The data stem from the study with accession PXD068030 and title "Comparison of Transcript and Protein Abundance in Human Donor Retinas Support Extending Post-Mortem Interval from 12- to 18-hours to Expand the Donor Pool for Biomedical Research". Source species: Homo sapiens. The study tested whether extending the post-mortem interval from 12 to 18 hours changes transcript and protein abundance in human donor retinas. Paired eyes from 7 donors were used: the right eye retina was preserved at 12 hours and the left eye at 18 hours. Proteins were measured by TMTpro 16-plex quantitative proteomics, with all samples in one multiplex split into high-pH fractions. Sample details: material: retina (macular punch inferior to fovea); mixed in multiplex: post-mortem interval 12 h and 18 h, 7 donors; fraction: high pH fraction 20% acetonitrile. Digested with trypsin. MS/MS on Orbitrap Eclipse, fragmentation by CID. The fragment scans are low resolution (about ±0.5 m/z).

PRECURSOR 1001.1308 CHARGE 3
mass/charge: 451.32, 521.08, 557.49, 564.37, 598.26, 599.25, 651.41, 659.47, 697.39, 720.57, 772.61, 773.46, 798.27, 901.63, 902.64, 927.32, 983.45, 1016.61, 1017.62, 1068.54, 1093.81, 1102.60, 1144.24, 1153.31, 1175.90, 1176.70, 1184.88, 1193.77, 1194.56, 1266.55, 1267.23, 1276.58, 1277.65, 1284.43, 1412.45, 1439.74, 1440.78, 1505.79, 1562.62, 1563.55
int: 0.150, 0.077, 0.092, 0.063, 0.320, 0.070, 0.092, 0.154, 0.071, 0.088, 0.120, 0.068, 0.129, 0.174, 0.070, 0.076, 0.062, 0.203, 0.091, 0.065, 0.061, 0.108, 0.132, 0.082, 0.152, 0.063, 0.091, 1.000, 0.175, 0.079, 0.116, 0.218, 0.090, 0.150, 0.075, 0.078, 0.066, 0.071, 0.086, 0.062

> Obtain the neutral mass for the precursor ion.
A neutral mass of 3000.371 Da follows from (m/z − 1.00728) × 3.

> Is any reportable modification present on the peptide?
Yes. The peptide carries the following: a TMTpro tag on the N-terminus and carbamidomethylation on C22.

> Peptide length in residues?
Residues: 22.

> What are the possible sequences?
[TMTpro]-QLIIEDPYYGNDSDFETVYQQC[Carbamidomethyl]
Est. probability: 0.99

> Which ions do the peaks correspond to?
598.26  y4
697.39  y5
798.27  y6
927.32  y7
1276.58  y10
1505.79  y12
1562.62  y13
659.47  b3
772.61  b4
901.63  b5
451.32  b5 2+
1016.61  b6
557.49  b7 2+
1439.74  b9
720.57  b9 2+
1102.60  b16 2+
1153.31  b17 2+
1284.43  b19 2+
1412.45  b21 2+
1144.24  b17-H2O 2+
1193.77  b18-H2O 2+
599.25  y4 M+1
773.46  b4 M+1
902.64  b5 M+1
1017.62  b6 M+1
1277.65  y10 M+1
1440.78  b9 M+1
1563.55  y13 M+1

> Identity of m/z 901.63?
m/z 901.63 corresponds to b5, i.e. the first 5 residues (QLIIE), charge 1+.

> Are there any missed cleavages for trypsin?
Missed cleavages: none.

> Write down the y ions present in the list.
y4, y5, y6, y7, y10, y12 and y13.

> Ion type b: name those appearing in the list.
b3, b4, b5, b6, b7, b9, b16, b17, b19 and b21.